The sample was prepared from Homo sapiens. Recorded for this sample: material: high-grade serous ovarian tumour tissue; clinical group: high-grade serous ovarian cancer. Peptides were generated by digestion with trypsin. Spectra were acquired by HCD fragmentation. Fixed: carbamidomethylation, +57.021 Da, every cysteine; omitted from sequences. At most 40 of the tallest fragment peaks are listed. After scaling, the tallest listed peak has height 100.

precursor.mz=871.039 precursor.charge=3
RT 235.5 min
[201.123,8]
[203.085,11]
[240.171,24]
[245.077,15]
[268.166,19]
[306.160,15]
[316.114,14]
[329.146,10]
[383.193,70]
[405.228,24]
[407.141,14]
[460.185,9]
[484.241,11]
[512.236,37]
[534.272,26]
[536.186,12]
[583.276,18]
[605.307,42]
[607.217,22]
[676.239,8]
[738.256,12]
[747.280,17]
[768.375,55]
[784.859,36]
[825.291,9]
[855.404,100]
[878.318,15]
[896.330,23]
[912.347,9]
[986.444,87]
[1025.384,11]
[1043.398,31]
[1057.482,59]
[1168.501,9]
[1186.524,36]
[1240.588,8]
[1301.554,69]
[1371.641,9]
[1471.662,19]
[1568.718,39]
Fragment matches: y2 +MR at 306.160, y3 +V at 405.228, y4 +E at 534.272, y5 +A at 605.307, y6 +Y at 768.375, y7 +S at 855.404, y8 +M at 986.444, y9 +A at 1057.482, y10 +E at 1186.524, y11 +D at 1301.554, y13 +GI at 1471.662, y14 +P at 1568.718, y14(2+) at 784.859, b3 +M[Oxidation]MQ at 407.141, b4 +E at 536.186, b5 +A at 607.217, b6 +M at 738.256, b7 +S at 825.291, b8 +A at 896.330, b9 +F at 1043.398, y10-H2O at 1168.501, b8-H2O at 878.318, b9-H2O at 1025.384, internal-AM at 203.085, internal-DE at 245.077, internal-PGI at 268.166, internal-DEA at 316.114, internal-QEA at 329.146, internal-PGID at 383.193, internal-MQEA at 460.185, internal-PGIDE at 512.236, internal-PGIDEA at 583.276
Suggested sequence: M[Oxidation]MQEAMSAFPGIDEAMSYAEVMR
Confidence: 65%
Runners-up: MM[Oxidation]QEAMSAFPGIDEAMSYAEVMR - 35%
Protein match: ATPase GET3 (GET3, O43681)
Position in protein: 131-153
Organism: Homo sapiens